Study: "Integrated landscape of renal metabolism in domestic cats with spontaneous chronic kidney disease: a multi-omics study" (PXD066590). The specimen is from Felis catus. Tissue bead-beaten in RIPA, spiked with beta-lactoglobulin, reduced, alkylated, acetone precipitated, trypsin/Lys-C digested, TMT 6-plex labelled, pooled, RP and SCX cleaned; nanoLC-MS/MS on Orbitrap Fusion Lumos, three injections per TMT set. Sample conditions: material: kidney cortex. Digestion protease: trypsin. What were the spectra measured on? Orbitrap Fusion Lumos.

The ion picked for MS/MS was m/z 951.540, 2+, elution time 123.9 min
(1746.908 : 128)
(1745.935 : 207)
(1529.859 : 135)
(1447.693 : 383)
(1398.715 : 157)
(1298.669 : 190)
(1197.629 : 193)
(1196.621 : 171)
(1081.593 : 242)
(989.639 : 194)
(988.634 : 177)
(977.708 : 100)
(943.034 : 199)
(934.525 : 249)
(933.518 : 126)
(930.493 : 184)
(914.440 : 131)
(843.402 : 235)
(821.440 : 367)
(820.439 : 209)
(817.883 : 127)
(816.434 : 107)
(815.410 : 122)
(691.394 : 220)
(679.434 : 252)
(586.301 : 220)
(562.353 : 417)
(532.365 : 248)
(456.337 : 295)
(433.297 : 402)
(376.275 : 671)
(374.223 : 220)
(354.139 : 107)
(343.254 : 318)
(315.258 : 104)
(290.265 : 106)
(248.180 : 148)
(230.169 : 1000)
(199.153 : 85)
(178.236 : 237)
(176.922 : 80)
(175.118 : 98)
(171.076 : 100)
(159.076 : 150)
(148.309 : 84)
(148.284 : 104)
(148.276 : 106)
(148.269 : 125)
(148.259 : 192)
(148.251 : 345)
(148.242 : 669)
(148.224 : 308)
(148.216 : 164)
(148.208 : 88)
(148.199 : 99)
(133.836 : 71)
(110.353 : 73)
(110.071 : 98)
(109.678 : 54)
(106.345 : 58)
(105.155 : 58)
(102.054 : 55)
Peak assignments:
| m/z | ion |
|---|---|
| 376.275 | y(1) +K[+229.1629] |
| 433.297 | y(2) +G |
| 532.365 | y(3) +V |
| 679.434 | y(4) +F |
| 988.634 | y(7) +PLV |
| 374.223 | b(2) +[+229.1629]-GS |
| 586.301 | b(4) +PN[+0.9840] |
| 843.402 | b(7) +AGE |
| 914.440 | b(8) +A |
| 815.410 | a(7) |
| 943.034 | prec-NH3^2 |
| 102.054 | E immonium |
| 230.169 | cleaved tag |
| 989.639 | y(7) M+1 |
Rank 1: [+229.1629]-GSPN[+0.9840]AGEAPLVFVGK[+229.1629]
How sure: probable
Could also be: none close
Molecular formula: C81[13C]8H142N18[15N]2O25 | Monoisotopic mass: 1901.0664 Da | Protein: Cytosol aminopeptidase (LAP3, A0ABI7ZES9) | Observed mass: 1901.065 Da | Order not shown by the fragments: G1-S2, P3-N4, A5-E7, P9-V11